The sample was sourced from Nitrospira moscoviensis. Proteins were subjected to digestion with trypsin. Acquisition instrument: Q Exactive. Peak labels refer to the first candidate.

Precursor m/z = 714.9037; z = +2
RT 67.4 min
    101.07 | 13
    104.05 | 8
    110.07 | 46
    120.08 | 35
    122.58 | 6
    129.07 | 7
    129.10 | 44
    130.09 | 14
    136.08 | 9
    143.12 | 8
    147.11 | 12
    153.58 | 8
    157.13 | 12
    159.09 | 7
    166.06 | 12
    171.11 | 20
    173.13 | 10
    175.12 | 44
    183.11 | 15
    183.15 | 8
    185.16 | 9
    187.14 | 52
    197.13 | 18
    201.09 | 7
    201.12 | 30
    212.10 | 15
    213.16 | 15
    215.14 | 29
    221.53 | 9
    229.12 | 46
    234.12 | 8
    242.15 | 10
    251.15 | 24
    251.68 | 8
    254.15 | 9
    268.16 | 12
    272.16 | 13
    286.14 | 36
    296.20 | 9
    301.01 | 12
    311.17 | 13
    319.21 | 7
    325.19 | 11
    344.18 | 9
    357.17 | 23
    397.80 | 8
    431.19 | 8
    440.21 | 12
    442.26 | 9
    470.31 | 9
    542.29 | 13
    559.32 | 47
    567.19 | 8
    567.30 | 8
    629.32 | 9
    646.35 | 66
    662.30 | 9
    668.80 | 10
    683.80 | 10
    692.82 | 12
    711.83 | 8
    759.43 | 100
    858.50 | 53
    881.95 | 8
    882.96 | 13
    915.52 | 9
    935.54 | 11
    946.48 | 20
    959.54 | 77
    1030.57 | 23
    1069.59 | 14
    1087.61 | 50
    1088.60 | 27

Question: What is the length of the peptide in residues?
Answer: It contains 14 residues.

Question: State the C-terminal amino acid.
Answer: R, arginine.

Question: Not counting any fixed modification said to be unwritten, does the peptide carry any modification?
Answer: No, nothing to report.

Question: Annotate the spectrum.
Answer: y1 +R = 175.12, y5 = 559.32, y6 +S = 646.35, y7 +L = 759.43, y8 +V = 858.50, y9 +T = 959.54, y11 +GA = 1087.61, b2 +LD = 229.12, y5-NH3 = 542.29, y6-NH3 = 629.32, y11-H2O = 1069.59, a2 = 201.12, internal GA-CO = 101.07, internal GA = 129.07, internal LG-CO = 143.12, internal LG = 171.11, internal VL-CO = 185.16, internal VL = 213.16, internal LGA = 242.15, internal ATV-H2O = 254.15, internal ATV = 272.16, internal DLG = 286.14, internal DLGA = 357.17

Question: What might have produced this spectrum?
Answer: LDLGATVLSPSTVR
Confidence: high, 99%

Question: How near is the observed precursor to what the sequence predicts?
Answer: The theoretical m/z is 714.9065, which gives an error of -3.9 ppm.

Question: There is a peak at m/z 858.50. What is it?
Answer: The annotation at m/z 858.50 is y8, which stands for the last 8 residues (VLSPSTVR), charge 1+.

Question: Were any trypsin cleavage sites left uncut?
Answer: No, none.

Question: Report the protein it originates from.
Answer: Malto-oligosyltrehalose trehalohydrolase (treZ, A0A0K2GH32), residues 11 to 24.